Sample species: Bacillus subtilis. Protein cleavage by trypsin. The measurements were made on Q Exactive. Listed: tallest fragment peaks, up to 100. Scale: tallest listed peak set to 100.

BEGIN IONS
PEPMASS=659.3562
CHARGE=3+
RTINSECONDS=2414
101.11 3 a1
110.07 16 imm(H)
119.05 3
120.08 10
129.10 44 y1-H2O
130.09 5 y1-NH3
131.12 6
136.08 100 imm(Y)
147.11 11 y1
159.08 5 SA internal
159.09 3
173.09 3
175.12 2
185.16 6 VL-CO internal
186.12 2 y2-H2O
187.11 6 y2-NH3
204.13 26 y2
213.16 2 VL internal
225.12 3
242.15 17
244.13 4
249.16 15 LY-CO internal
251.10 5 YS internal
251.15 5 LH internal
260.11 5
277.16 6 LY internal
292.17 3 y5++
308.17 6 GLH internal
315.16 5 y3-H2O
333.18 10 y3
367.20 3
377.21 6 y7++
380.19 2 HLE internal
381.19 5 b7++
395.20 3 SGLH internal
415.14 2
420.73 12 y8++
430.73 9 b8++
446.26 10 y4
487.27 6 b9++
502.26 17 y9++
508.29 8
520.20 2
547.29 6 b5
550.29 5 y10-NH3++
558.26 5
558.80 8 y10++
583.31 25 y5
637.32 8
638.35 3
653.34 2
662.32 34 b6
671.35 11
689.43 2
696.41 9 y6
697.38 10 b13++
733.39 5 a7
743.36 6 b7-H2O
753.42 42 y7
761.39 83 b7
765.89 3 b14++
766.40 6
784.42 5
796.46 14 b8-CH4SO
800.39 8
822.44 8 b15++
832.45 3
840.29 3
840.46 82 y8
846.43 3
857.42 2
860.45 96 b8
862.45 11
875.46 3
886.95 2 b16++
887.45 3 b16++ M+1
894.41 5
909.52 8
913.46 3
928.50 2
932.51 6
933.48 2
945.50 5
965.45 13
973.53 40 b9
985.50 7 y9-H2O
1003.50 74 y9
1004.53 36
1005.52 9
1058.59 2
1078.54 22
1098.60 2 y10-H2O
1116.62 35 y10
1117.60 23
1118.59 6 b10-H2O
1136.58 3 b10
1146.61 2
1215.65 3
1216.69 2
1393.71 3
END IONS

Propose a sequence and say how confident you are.
KLM[Oxidation]SADVVLYSGLHLEGK
Confidence: confident

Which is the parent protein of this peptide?
Manganese-binding lipoprotein MntA (mntA, O34385), residues 77 to 94.

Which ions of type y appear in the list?
y1, y2, y3, y4, y5, y6, y7, y8, y9 and y10.